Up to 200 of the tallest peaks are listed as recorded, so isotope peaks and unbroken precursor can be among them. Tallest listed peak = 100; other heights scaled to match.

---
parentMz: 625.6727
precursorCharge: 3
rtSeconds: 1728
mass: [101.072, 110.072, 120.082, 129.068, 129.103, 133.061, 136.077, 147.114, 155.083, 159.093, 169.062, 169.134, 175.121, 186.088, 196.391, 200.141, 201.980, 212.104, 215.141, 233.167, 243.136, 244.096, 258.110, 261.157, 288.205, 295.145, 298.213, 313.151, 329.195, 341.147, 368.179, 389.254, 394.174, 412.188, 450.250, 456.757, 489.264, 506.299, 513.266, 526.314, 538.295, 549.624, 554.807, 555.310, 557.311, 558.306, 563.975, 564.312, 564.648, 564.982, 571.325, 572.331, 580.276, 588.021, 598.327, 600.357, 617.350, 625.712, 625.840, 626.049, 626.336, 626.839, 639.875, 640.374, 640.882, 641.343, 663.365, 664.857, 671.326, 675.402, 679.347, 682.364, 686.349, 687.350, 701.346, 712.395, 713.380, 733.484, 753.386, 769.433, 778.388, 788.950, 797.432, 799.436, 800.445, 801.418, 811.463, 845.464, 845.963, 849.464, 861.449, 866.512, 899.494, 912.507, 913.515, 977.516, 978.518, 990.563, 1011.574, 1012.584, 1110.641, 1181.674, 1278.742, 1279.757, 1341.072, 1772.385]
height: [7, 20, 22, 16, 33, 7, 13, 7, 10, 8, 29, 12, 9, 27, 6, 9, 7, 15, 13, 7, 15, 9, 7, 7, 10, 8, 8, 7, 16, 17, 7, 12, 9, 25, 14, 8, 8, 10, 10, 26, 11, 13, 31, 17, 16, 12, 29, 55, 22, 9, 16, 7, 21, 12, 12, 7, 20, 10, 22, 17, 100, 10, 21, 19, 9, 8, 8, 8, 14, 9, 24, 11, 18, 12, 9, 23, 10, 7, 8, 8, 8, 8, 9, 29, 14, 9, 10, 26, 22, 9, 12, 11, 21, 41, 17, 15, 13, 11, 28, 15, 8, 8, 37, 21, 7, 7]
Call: GQPGGEAPAVVTVWHTLR, probability 0.99
Monoisotopic mass: 1873.9799 Da
Precursor mass error: +8.7 ppm
Intensity explained: 39%
Bond coverage: 11 of 17
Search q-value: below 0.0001
Taxon: Acididesulfobacillus acetoxydans
Observed mass: 1873.996 Da
Order taken from the database: G1-Q2, P3-A7, P8-A9
Fragment matches:
564.312 → y16+++ iso1
912.507 → y7
1278.742 → y11
563.975 → y16+++
169.062 → b2-NH3
1011.574 → y8
186.088 → b2
526.314 → y4
845.464 → y16++
412.188 → int PGGEA
712.395 → y5
845.963 → y16++ iso1
564.648 → y16+++ iso2
639.875 → y11++
110.072 → H immonium
640.374 → y11++ iso1
341.147 → int PGGE
913.515 → y7 iso1
1012.584 → y8 iso1
212.104 → int PGG
389.254 → y3
811.463 → y6
288.205 → y2
506.299 → y8++
175.121 → y1
564.982 → y16+++ iso3
640.882 → y11++ iso2
244.096 → int GGE
1110.641 → y9
159.093 → W immonium
456.757 → y7++
101.072 → Q immonium
258.110 → int GEA

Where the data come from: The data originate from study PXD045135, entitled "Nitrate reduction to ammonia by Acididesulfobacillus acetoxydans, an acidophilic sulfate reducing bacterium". The sample was prepared from Acididesulfobacillus acetoxydans. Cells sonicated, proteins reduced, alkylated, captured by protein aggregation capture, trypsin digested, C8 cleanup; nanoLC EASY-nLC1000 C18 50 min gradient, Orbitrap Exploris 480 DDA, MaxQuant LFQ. Conditions of this sample: strain: DSM 29876; material: cells; medium: anoxic basal medium with glycerol and yeast extract; time: mid-exponential phase; treatment: nitrate as electron acceptor (20 mM nitrate). The peptides come from proteins digested with trypsin. Recorded with HCD fragmentation (instrument: Orbitrap Exploris 480).